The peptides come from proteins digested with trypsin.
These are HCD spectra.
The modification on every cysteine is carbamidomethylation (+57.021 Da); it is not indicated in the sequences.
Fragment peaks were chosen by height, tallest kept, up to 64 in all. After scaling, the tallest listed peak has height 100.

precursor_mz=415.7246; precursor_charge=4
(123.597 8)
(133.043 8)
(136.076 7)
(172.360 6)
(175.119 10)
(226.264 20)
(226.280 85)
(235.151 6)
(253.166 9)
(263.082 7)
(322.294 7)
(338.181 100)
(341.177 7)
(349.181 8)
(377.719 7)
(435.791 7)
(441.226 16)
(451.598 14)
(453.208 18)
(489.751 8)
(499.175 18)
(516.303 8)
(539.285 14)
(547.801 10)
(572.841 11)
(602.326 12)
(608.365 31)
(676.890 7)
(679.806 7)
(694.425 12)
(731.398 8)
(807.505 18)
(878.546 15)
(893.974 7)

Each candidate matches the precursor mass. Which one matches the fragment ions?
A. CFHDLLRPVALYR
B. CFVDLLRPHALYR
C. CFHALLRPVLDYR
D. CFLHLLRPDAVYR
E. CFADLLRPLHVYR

Select C (CFHALLRPVLDYR). Matches (b and y ions) = 5 for A, 4 for B, 9 for C, 4 for D and 4 for E.

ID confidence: 99%
Peak identities: 338.181 is y2+, 608.365 is y10++, 453.208 is y3+, 441.226 is b7-NH3++, 539.285 is b9-NH3++, 451.598 is y11+++, 572.841 is y9++, 175.119 is y1+, 547.801 is b9++, 516.303 is y8++, 489.751 is b8-NH3++, 133.043 is a1+, 136.076 is imm Y, 676.890 is y11++